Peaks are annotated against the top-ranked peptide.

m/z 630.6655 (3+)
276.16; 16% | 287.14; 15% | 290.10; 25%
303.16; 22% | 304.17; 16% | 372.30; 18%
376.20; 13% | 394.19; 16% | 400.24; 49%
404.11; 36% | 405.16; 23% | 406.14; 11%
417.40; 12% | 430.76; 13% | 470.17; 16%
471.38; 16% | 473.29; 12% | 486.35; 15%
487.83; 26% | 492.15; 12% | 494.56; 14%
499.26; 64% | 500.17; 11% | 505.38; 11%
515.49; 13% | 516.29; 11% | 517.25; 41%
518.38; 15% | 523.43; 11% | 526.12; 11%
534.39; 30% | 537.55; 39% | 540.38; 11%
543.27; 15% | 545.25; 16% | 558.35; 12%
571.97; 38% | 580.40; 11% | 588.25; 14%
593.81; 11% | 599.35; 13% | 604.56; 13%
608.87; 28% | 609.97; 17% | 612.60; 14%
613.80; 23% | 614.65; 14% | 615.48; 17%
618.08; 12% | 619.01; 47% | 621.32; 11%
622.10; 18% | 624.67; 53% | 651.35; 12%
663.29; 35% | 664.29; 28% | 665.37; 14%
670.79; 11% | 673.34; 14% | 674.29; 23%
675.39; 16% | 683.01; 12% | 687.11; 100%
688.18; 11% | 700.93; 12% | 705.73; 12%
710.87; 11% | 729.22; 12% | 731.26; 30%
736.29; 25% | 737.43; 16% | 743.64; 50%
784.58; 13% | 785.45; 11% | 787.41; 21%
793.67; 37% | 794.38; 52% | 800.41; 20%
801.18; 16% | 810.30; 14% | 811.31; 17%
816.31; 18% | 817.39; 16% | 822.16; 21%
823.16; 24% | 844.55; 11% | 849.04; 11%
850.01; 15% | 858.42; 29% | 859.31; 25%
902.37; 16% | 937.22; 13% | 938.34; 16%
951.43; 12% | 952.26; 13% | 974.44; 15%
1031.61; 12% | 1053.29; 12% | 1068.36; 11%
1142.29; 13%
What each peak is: a1 303.16, y8(2+) 494.56, b3 543.27, y4 545.25, b8(2+) 580.40, y10(2+) or b9(2+) 608.87, precursor-18(3+) 624.67, b10(2+) 673.34, y5 or b4 674.29, y6 731.26, b5 787.41, b12(2+) 794.38, b13(2+) 858.42, b6 902.37, b7 1031.61
Matches:
* [+229.1629]-TLVMLDEQGEQLER, probability 99%
Modifications: a TMT 6/10/11-plex tag on the N-terminus | Chemical formula: C77[13C]4H137N20[15N]O28S | Error: -1.1 ppm | Explained intensity: 18% | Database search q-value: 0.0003 | From protein: Synaptosomal-associated protein 25 (SNAP25, P60880) | Residues: 46-59 | Species: Homo sapiens | Observed mass: 1888.975 Da | Residues whose order the peaks leave open: T1-V3, M4-L5, G9-E10, Q11-L12

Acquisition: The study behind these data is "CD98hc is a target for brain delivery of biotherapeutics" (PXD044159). Sample species: Homo sapiens. The proteins underwent trypsin digestion. Acquired on Orbitrap Fusion with CID. Fragment m/z values are accurate only to about 0.5.